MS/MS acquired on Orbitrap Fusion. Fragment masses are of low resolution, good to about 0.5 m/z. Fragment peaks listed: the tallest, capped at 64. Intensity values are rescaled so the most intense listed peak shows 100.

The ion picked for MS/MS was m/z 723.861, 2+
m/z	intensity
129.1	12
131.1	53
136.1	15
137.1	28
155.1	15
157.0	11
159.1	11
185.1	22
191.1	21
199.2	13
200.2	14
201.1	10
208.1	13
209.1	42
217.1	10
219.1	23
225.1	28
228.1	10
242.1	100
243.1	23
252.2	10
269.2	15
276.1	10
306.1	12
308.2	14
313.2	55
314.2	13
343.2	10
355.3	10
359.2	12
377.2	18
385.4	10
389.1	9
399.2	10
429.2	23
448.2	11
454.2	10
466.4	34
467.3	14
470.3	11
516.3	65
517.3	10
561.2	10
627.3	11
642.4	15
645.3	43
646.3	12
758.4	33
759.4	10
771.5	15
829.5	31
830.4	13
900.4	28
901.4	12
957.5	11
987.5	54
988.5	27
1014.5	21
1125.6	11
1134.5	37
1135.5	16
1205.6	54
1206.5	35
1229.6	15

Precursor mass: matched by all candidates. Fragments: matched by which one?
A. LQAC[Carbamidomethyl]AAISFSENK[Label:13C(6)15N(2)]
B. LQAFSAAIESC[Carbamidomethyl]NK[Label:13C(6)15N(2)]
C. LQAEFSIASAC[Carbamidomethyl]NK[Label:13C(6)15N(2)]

Best fit: B

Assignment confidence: secure
Matched peaks: 242.1 b2, 516.3 y4, 313.2 b3, 1205.6 y11, 987.5 y9, 645.3 y5, 1134.5 y10, 1206.5 y11 13C, 758.4 y6, 829.5 y7, 225.1 b2-NH3, 137.1 y1-H2O, 900.4 y8, 988.5 y9 13C, 429.2 y3, 1135.5 y10 13C, 155.1 y1, 269.2 y2, 830.4 y7 13C, 646.3 y5 13C, 901.4 y8 13C, 252.2 y2-NH3, 517.3 y4 13C, 759.4 y6 13C